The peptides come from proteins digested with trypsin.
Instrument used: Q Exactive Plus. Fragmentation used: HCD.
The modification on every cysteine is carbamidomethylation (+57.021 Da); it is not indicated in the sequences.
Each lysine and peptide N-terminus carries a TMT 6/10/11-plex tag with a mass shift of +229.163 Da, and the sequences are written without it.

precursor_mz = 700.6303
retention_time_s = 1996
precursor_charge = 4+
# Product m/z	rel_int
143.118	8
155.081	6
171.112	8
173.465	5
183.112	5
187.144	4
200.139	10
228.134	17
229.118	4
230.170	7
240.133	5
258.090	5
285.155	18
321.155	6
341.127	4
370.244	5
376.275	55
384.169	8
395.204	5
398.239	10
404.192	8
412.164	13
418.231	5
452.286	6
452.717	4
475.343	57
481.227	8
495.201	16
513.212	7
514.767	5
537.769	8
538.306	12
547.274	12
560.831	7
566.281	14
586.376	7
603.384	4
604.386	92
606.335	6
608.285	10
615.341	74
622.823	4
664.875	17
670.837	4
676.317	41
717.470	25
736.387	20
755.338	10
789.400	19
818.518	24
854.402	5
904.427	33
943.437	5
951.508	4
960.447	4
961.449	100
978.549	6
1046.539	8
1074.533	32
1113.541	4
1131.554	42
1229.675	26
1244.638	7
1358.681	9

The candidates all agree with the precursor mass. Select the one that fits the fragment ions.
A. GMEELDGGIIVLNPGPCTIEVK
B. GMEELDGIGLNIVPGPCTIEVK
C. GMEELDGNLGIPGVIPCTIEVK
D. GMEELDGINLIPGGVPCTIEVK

B. For the b and y ions, the match counts are 17 for A, 20 for B, 14 for C and 14 for D.

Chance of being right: 99%
Ions assigned:
b7+ 961.449
y3+ 604.386
y9++ 615.341
y2+ 475.343
y1+ 376.275
b9+ 1131.554
b4+ 676.317
b6+ 904.427
b8+ 1074.533
y9+ 1229.675
y4+ 717.470
y5+ 818.518
b5+ 789.400
GLN internal 285.155
y10++ 664.875
LN internal 228.134
PGPC internal 412.164
y7++ 538.306
b3+ 547.274
IGLN internal 398.239
LN-CO internal 200.139
b11+ 1358.681
GI internal 171.112
GI-CO internal 143.118
a8+ 1046.539
b10+ 1244.638
y3-H2O+ 586.376
cleaved tag 230.170
PGPCT internal 513.212
y6+ 978.549
PG internal 155.081
y9-H2O++ 606.335
PC internal 258.090
b7-H2O+ 943.437
b2+ 418.231
LD internal 229.118
b9-H2O+ 1113.541